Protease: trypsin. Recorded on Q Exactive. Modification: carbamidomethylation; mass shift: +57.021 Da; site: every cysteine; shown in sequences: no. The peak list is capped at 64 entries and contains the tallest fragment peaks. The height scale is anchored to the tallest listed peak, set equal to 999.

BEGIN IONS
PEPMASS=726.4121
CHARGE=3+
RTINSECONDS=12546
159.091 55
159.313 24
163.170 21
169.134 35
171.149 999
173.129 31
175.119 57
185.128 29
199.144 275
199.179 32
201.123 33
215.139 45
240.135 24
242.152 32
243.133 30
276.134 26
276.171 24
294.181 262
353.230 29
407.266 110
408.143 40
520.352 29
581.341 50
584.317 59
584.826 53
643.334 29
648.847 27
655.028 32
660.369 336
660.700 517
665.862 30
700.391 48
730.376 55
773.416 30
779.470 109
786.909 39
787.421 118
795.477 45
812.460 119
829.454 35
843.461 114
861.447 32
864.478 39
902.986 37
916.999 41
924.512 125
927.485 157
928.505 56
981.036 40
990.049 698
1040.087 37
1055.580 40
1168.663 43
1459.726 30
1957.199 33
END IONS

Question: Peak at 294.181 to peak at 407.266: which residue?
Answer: Spacing 113.085 -> leucine or isoleucine (L/I), residue mass 113.084.

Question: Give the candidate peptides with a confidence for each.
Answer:
#1 VVPVRLDLTEKDYEILFK | high

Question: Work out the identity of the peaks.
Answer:
ion	m/z
a2	171.149
y16^2	990.049
y16^3 M+1	660.700
y16^3	660.369
b2	199.144
y2	294.181
y7	927.485
y6	812.460
y3	407.266
b7	779.470
internal PVRLD	581.341
internal LT	215.139
y8	1055.580
y16-H2O^2	981.036
internal DYE	408.143
b14^2	829.454
internal EI	243.133
internal PVR	353.230
y10^2	643.334
y4	520.352
y2-H2O	276.171